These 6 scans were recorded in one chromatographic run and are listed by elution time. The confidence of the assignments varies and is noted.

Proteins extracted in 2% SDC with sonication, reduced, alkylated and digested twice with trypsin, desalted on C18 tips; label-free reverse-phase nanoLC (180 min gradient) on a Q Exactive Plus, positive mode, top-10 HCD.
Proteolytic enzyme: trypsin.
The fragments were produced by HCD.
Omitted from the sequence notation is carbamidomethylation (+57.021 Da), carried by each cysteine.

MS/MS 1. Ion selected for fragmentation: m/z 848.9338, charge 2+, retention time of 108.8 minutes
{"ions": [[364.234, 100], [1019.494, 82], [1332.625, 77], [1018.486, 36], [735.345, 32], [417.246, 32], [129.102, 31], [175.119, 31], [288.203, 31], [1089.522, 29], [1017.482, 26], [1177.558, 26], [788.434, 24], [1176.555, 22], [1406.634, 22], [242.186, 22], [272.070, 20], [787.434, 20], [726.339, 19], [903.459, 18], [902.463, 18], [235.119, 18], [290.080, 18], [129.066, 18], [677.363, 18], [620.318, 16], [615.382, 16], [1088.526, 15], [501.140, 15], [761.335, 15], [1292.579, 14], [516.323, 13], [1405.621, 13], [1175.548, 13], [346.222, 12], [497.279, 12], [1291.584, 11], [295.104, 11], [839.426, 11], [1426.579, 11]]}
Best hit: ILHPTDPGSVYHMTK isolated at M+1 (uncertain, 60%)
Annotation: y9 (1019.494); y12 (1332.625); y13++ (735.345); b3 (364.234); b6 (677.363); y1-H2O (129.102); y13-H2O++ (726.339); b3-H2O (346.222); prec-H2O++ (839.426)

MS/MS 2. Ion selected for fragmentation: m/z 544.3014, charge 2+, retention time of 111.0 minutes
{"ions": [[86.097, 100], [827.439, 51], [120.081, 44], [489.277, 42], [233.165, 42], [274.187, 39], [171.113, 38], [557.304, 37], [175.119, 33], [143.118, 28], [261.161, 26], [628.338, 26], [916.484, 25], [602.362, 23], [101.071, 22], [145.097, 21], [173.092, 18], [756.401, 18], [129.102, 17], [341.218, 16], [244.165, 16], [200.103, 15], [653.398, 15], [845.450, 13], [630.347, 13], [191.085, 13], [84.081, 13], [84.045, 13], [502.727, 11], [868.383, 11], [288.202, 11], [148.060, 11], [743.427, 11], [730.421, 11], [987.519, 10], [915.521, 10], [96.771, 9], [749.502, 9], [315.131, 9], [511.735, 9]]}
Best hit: VAADQLGSLGR isolated at M+1 (secure, 99%)
Mods: none
Order taken from the database: G7-G10
Annotation: y1 (175.119); y5 (489.277); y6 (602.362); y7 (730.421); y8 (845.450); y9 (916.484); y10 (987.519); b2 (171.113); y8-H2O (827.439); a2 (143.118); ADQ internal (315.131); Q-NH3 immonium (84.045); L/I immonium (86.097); Q immonium (101.071)

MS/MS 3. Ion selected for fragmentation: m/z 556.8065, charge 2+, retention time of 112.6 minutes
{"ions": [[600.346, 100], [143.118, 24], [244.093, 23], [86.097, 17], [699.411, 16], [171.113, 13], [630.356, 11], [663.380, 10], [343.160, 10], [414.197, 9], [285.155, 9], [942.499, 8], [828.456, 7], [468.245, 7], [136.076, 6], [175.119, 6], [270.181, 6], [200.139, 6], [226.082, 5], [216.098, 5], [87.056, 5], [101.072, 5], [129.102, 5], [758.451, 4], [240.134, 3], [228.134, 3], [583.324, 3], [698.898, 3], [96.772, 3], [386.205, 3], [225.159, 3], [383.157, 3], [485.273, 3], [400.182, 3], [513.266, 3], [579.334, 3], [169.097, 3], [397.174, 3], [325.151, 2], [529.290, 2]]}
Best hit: GINEVPSGLAR (secure, 99%)
Mods: none
Peptide ends: one end was not made by the enzyme
Order taken from the database: G1-I2, P6-A10
Annotation: y1 (175.119); y6 (600.346); y7 (699.411); y8 (828.456); y9 (942.499); b2 (171.113); b3 (285.155); b4 (414.197); b5 (513.266); y6-NH3 (583.324); b4-NH3 (397.174); a2 (143.118); a4 (386.205); a5 (485.273); IN-CO internal (200.139); NE-CO internal (216.098); NE-H2O internal (226.082); IN internal (228.134); NE internal (244.093); NEV-H2O internal (325.151); NEV internal (343.160); L/I immonium (86.097); N immonium (87.056)

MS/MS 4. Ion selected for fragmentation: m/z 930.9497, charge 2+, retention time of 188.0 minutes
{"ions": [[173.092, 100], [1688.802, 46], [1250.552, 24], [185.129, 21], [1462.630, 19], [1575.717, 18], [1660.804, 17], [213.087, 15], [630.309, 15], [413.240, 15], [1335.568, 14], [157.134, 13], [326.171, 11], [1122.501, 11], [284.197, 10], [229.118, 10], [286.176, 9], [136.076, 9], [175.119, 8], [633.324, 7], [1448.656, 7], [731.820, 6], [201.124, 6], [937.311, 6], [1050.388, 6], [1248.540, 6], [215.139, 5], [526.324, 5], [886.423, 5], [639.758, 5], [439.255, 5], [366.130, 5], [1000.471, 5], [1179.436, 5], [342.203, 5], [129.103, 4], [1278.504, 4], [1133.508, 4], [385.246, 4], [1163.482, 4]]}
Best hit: AIVELSDEQDQPDLLPG with a sodium ion in place of a proton (+21.982 Da) (unlocalised) (probable, 90%)
Annotation: y2 (173.092); y3 (286.176); y10 (1133.508); y11 (1248.540); y12 (1335.568); y13 (1448.656); b2 (185.129); b3 (284.197); b4 (413.240); b5 (526.324); b10 (1122.501); b11 (1250.552); b13 (1462.630); b14 (1575.717); b15 (1688.802); a2 (157.134); a4 (385.246); a15 (1660.804); LS internal (201.124); PD internal (213.087); VE internal (229.118); PDL internal (326.171); IVE internal (342.203); PDLL internal (439.255)

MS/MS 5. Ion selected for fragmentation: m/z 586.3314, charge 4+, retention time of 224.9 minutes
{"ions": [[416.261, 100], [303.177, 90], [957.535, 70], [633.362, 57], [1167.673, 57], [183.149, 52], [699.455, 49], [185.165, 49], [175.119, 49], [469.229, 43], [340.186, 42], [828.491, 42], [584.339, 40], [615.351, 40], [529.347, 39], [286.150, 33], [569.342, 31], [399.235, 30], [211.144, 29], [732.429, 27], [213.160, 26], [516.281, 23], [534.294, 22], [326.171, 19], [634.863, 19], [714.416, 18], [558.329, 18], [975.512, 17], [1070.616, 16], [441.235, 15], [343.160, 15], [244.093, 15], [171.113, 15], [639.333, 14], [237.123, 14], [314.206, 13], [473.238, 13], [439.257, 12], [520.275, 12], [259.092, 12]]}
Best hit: unidentified

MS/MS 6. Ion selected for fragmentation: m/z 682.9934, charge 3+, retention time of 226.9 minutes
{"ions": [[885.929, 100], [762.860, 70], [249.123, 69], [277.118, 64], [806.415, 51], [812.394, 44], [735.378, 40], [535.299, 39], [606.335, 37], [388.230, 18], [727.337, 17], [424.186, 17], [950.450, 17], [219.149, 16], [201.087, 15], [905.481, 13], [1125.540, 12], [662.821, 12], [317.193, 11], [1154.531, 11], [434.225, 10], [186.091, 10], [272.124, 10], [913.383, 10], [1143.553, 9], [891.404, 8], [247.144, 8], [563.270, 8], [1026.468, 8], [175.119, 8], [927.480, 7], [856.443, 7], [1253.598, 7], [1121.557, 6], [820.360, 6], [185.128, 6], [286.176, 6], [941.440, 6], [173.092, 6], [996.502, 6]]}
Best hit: FEFVAEAVQLAQEETGEK + a sodium ion in place of a proton (+21.982 Da) (site open) (probable, 90%)
Annotation: y4 (434.225); y5 (563.270); y8 (913.383); y9 (1026.468); y10 (1154.531); y11 (1253.598); y12++ (662.821); y13++ (727.337); y14++ (762.860); y15++ (812.394); y16++ (885.929); y17++ (950.450); b2 (277.118); b3 (424.186); y17-H2O++ (941.440); a2 (249.123); AE-CO internal (173.092); LA internal (185.128); AE internal (201.087); FV-CO internal (219.149); FV internal (247.144); AEA internal (272.124)